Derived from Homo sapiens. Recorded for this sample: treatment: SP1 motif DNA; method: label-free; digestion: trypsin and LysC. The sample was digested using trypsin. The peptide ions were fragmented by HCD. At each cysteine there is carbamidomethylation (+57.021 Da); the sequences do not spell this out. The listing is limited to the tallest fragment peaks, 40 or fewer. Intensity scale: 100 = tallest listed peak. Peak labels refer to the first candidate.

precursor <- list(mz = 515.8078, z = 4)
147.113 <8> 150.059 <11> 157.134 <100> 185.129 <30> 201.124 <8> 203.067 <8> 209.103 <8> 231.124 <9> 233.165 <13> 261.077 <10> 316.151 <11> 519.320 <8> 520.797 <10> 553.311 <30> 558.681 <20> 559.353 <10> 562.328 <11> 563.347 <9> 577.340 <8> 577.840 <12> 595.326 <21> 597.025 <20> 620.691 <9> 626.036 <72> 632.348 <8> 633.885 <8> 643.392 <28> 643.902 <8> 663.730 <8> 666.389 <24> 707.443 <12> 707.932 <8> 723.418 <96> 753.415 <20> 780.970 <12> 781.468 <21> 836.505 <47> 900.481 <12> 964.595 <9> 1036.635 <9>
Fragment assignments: 147.11 = y1; 157.13 = a2; 185.13 = b2; 201.12 = internal LS; 203.07 = internal SD; 316.15 = internal LSD; 553.31 = y4; 558.68 = y14^3+; 597.03 = y15^3+; 626.04 = y16^3+; 643.39 = y11^2+; 663.73 = y17^3+; 666.39 = y5; 707.44 = y12^2+; 723.42 = y6; 780.97 = y13^2+; 781.47 = y13^2+ iso1; 836.51 = y7; 964.60 = y8
First choice: ALSDLFKHLAKIGLSYRK, 0.99
Mods: none
Calculated mass: 2059.1942 Da
Taxon: Homo sapiens
Precursor neutral mass: 2059.202 Da
Order not fixed by the main ion series: H8-A10, S15-R17